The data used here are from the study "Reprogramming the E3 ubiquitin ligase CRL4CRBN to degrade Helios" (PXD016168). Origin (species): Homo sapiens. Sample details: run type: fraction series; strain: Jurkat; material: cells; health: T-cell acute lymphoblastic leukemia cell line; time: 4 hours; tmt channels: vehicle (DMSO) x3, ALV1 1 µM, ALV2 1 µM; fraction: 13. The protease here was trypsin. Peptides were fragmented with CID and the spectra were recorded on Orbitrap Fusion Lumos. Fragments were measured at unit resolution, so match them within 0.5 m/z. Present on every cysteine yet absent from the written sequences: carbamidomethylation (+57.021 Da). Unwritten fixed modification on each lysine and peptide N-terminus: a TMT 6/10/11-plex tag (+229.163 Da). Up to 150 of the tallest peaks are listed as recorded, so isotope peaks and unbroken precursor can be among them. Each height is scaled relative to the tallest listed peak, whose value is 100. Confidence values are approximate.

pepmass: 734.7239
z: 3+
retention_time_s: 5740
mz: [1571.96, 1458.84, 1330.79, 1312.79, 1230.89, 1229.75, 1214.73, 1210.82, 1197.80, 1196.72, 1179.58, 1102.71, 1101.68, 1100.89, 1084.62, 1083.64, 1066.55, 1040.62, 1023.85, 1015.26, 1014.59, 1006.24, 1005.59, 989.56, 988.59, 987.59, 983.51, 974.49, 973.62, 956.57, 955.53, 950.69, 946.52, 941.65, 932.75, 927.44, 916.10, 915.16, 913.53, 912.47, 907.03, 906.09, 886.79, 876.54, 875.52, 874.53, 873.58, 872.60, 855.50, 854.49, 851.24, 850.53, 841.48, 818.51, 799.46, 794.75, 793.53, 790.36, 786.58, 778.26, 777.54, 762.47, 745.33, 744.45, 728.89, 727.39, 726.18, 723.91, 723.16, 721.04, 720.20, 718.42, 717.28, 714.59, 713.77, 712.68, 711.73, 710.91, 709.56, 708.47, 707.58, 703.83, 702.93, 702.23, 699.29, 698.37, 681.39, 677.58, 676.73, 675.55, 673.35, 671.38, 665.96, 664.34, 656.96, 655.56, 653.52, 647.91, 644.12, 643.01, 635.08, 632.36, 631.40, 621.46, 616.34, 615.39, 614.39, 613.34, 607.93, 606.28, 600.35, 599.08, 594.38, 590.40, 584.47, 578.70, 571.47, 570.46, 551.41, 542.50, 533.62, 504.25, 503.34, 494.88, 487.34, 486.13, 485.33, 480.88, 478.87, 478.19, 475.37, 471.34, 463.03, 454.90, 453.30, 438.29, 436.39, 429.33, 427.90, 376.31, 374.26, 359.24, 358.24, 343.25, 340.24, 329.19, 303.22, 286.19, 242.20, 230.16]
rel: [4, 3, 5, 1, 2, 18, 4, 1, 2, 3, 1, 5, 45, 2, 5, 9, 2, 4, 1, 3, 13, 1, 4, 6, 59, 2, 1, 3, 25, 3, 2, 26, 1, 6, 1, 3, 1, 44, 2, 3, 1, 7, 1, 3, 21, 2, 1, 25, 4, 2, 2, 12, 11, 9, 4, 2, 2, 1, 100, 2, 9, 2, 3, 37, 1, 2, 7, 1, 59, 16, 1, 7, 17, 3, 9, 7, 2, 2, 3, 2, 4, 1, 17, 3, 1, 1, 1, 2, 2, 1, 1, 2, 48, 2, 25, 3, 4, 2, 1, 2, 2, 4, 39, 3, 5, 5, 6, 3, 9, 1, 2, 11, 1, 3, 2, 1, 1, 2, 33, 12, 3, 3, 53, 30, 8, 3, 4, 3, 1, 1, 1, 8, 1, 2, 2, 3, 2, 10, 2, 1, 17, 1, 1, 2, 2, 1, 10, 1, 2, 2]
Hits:
1. EQETTGILQTQLQEAQR: confident, 99%
Molecular formula: C89[13C]4H157N26[15N]O34 | Precursor error: +0.4 ppm | Explained intensity: 73% | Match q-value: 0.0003 | From protein: Centrosome-associated protein CEP250 (CEP250, Q9BV73) | Position in protein: 962-978 | Measured neutral mass: 2201.150 Da | Order taken from the database: E1-T5, L8-Q9
Labelled peaks: 303.22 (y2), 374.26 (y3), 485.33 (y4-H2O), 487.34 (b2 or y8++), 494.88 (b7++), 503.34 (y4), 504.25 (y4 isotope), 542.50 (b8-H2O++ or y9-H2O++), 551.41 (y9++ or b8++), 599.08 (y10-H2O++), 607.93 (y10++), 613.34 (y5-H2O), 614.39 (y5-NH3), 631.40 (y5), 632.36 (y5 isotope), 656.96 (b10-H2O++), 665.96 (b10++), 721.04 (b11-H2O++), 744.45 (y6), 745.33 (y6 isotope), 777.54 (b12-H2O++), 786.58 (b12++), 818.51 (b5), 841.48 (b13-H2O++), 850.53 (b13++), 854.49 (y7-H2O), 855.50 (y7-NH3), 872.60 (y7), 873.58 (y7 isotope), 875.52 (b6), 876.54 (b6 isotope), 906.09 (b14-H2O++), 915.16 (b14++), 941.65 (b15-H2O++), 950.69 (b15++), 956.57 (y8-NH3), 973.62 (y8), 974.49 (y8 isotope), 988.59 (b7), 989.56 (b7 isotope), 1005.59 (b16-H2O++), 1014.59 (b16++), 1083.64 (b8-H2O or y9-H2O), 1101.68 (y9 or b8), 1196.72 (y10-H2O), 1197.80 (y10-H2O isotope), 1214.73 (y10), 1229.75 (b9), 1230.89 (b9 isotope), 1330.79 (b10), 1458.84 (b11), 1571.96 (b12)